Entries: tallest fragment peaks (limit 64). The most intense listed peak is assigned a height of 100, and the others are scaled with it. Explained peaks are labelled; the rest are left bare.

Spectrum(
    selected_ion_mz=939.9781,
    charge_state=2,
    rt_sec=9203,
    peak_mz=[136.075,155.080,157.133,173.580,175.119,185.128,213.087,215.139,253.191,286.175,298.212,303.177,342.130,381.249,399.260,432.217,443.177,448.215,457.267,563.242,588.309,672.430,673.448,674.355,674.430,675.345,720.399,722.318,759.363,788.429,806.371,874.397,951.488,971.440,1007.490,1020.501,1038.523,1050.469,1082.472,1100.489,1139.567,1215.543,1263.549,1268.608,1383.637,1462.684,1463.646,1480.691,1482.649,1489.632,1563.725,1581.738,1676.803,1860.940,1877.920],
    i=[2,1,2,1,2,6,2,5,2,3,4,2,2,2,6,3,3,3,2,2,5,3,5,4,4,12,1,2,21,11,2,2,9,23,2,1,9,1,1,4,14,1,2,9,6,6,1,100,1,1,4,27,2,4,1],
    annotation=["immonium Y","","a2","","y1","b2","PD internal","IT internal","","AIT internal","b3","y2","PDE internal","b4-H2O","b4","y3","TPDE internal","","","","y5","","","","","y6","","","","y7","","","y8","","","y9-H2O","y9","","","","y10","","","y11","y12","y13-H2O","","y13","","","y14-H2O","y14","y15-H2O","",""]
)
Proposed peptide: LAITPDETSYLSGVEQR 99%
PTMs: none
Intensity explained: 73%
Bond coverage: 14 of 16
Measured neutral mass: 1877.942 Da
Order not fixed by the main ion series: L1-A2, G13-V14

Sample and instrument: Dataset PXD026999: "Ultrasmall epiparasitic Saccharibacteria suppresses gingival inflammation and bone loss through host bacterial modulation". Taxon: Schaalia odontolytica. Recorded for this sample: material: cell wall; medium: brain heart infusion (BHI) broth; time: 24 h growth; extract: mutanolysin-released cell wall proteins. The digestion used trypsin. For these measurements the instrument was Orbitrap Fusion.